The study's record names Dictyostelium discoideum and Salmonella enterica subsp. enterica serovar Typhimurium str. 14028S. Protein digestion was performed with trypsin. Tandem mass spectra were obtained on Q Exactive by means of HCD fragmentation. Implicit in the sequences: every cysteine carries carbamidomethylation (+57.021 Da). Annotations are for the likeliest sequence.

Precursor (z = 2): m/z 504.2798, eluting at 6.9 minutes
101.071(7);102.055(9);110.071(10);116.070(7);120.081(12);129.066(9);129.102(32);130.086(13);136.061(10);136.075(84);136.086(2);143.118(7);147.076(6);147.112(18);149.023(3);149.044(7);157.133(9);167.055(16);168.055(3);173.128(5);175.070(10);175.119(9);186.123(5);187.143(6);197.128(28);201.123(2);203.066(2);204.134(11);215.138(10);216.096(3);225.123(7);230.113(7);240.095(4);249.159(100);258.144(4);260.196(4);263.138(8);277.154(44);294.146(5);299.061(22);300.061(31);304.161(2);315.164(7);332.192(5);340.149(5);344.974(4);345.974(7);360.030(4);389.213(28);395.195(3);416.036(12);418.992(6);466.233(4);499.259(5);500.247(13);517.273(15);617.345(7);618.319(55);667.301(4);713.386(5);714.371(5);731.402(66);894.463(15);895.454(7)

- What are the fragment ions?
  101.07 [immonium Q], 129.10 [y1-H2O], 130.09 [y1-NH3], 136.08 [immonium Y], 147.11 [y1], 186.12 [y2-H2O], 187.14 [int. IT-CO], 197.13 [int. IT-H2O], 204.13 [y2], 215.14 [int. IT], 230.11 [int. TQ], 249.16 [a2], 277.15 [b2], 315.16 [y3-NH3], 332.19 [y3], 389.21 [y4], 500.25 [y5-NH3], 517.27 [y5], 618.32 [y6], 713.39 [y7-H2O], 714.37 [y7-NH3], 731.40 [y7], 894.46 [y8]

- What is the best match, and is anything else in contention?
    LYITQGQGK (prob. 99%)

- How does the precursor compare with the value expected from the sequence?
  From the calculated m/z, 504.2796, an error of +0.3 ppm follows.

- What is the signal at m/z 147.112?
  m/z 147.112 corresponds to y1, i.e. the last residue (K), charge 1+.

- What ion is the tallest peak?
  m/z: 249.159 | Ion: a2 | Description: the first 2 residues (LY), charge 1+, minus CO